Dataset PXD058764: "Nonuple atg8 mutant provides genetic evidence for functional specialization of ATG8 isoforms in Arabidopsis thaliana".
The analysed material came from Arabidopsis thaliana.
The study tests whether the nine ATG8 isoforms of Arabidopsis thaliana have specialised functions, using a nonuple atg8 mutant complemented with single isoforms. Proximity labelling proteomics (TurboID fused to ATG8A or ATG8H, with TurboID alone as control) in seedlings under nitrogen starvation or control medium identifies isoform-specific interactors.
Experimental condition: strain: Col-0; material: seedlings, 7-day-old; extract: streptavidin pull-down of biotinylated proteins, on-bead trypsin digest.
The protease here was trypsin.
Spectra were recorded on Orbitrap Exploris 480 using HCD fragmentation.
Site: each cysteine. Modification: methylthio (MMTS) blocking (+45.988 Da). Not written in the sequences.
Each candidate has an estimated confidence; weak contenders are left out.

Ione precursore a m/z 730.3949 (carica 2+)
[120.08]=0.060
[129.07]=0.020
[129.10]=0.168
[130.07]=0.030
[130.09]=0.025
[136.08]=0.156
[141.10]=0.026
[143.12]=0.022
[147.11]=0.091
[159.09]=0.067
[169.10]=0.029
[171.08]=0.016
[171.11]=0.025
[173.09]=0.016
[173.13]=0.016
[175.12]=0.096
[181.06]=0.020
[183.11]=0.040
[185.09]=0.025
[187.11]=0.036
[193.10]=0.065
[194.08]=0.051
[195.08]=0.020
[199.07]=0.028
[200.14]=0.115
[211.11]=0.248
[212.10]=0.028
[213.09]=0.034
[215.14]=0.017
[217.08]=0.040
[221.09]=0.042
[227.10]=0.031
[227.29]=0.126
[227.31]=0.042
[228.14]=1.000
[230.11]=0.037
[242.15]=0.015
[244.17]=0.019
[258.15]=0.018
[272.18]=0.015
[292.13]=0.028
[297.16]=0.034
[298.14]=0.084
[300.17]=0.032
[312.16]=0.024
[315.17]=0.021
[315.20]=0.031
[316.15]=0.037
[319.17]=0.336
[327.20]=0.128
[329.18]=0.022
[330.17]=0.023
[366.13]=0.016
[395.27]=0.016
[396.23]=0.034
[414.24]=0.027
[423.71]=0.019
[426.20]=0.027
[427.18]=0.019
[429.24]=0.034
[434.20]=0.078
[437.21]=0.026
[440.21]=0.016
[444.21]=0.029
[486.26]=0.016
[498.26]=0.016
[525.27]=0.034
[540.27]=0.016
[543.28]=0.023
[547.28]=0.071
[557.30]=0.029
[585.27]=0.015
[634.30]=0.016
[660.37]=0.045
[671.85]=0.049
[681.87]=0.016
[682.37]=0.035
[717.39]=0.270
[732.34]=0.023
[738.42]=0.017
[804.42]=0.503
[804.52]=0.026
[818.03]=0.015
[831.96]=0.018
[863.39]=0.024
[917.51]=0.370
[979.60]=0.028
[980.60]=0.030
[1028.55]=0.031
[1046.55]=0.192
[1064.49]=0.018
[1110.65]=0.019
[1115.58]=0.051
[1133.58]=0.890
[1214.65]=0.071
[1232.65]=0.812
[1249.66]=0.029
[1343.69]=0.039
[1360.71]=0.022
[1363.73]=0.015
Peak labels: 175.12 y(1), 319.17 y(3), 434.20 y(4), 547.28 y(5), 660.37 y(6), 717.39 y(7), 804.42 y(8), 917.51 y(9), 1046.55 y(10), 1133.58 y(11), 1232.65 y(12), 1360.71 y(13), 228.14 b(2), 327.20 b(3), 414.24 b(4), 543.28 b(5), 1028.55 y(10)-H2O, 1115.58 y(11)-H2O, 1214.65 y(12)-H2O, 1343.69 y(13)-NH3, 671.85 y(13)-H2O^2+, 211.11 b(2)-NH3, 396.23 b(4)-H2O, 525.27 b(5)-H2O, 200.14 a(2), 143.12 int(GL-CO), 169.10 int(VS-H2O), 171.11 int(GL), 187.11 int(VS), 199.07 int(SE-H2O), 217.08 int(SE), 258.15 int(LSG), 297.16 int(QVS-H2O), 298.14 int(VSE-H2O), 312.16 int(SEL-H2O), 315.17 int(QVS), 316.15 int(VSE), 330.17 int(SEL), 429.24 int(VSEL), 444.21 int(QVSE)
Ranking:
1. VQVSELSGLLDGSR [very likely]
Modifications: none; Formula: C61H106N18O23; Theoretical neutral mass: 1458.7678 Da; Precursor mass error: +5.1 ppm; Intensity explained: 75%; Residues whose order the peaks leave open: G12-S13